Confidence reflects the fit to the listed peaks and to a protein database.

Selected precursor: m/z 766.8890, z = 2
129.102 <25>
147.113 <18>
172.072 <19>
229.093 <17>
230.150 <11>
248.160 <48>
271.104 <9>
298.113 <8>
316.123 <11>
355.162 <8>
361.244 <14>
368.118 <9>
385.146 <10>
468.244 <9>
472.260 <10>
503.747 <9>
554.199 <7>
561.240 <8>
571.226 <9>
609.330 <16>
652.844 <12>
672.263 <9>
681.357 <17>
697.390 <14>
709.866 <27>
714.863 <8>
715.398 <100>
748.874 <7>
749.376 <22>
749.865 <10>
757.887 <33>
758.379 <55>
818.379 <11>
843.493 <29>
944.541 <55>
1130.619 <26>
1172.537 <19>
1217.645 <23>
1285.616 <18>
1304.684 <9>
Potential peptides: {"NGGSSWTKPQEITK": "almost certain, 99%"}
Formula: C66H105N19O23 | Share of listed intensity explained: 86% | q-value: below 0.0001 | Protein match: exo-alpha-sialidase (Amuc_0625, B2UPI5) | Location: 173-186 | Species: Akkermansia muciniphila | Neutral mass: 1531.763 Da | Order not shown by the fragments: P9-E11
Assigned peaks: 147.113: y1, 248.160: y2, 361.244: y3, 715.398: y6, 843.493: y7, 944.541: y8, 1130.619: y9, 1217.645: y10, 609.330: y10^2+, 1304.684: y11, 652.844: y11^2+, 681.357: y12^2+, 709.866: y13^2+, 172.072: b2, 229.093: b3, 316.123: b4, 818.379: b8, 1172.537: b11, 1285.616: b12, 129.102: y1-H2O, 230.150: y2-H2O, 697.390: y6-H2O, 298.113: b4-H2O, 385.146: b5-H2O, 571.226: b6-H2O, 757.887: parent-H2O^2+, 758.379: parent-NH3^2+, 355.162: int(PQE), 468.244: int(PQEI)

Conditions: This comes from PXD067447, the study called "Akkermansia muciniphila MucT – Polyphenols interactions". The sample under study is from Akkermansia muciniphila ATCC BAA-835. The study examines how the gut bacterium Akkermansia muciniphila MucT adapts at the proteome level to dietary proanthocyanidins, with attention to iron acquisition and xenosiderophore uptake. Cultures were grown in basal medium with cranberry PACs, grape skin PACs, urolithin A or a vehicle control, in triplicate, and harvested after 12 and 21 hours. The sample: strain: MucT (ATCC BAA-835); material: cells; medium: basal medium; treatment: vehicle control; time: 21 h. Peptides were produced with trypsin as the protease. Instrument and fragmentation method: Orbitrap Exploris 480, HCD.